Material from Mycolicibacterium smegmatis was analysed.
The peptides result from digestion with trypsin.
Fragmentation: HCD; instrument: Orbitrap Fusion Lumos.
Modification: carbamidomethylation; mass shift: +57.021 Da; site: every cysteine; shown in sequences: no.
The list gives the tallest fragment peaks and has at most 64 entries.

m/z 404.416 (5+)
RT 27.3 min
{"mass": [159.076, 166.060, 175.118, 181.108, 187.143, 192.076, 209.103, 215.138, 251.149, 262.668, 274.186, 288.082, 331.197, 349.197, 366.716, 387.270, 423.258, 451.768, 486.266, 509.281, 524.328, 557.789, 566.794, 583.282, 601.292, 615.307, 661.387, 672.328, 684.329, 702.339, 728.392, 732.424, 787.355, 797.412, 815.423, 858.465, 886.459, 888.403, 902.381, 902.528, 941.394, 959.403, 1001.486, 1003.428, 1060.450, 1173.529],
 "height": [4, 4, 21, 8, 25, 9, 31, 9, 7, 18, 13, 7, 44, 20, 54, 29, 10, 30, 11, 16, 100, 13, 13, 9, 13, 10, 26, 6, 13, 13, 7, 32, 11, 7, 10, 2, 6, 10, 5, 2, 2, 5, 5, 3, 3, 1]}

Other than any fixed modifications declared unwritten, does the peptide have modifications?
No modification to report.

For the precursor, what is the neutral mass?
Taking the proton mass 1.00728 off the m/z and then multiplying by 5 gives 2017.044 Da.

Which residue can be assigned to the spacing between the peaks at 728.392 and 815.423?
The spacing comes out at 87.031. That corresponds to serine (S), residue mass 87.032.

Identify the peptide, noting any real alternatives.
LTLRDESADDGIAHHLVR, probability 90%

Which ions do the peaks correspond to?
175.118 (y1), 274.186 (y2), 387.270 (y3), 524.328 (y4), 262.668 (y4^2), 661.387 (y5), 331.197 (y5^2), 732.424 (y6), 366.716 (y6^2), 423.258 (y7^2), 902.528 (y8), 451.768 (y8^2), 509.281 (y9^2), 566.794 (y10^2), 215.138 (b2), 728.392 (b6), 815.423 (b7), 886.459 (b8), 1001.486 (b9), 1173.529 (b11), 615.307 (b17^3), 557.789 (y10-H2O^2), 797.412 (b7-H2O), 187.143 (a2), 858.465 (a8), 159.076 (internal-SA), 181.108 (internal-AH-CO), 209.103 (internal-AH), 251.149 (internal-HL), 288.082 (internal-DDG), 486.266 (internal-TLRD)

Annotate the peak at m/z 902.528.
At m/z 902.528 the ion is y8, which denotes the last 8 residues (GIAHHLVR), charge 1+.

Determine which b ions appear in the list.
b2, b6, b7, b8, b9, b11 and b17.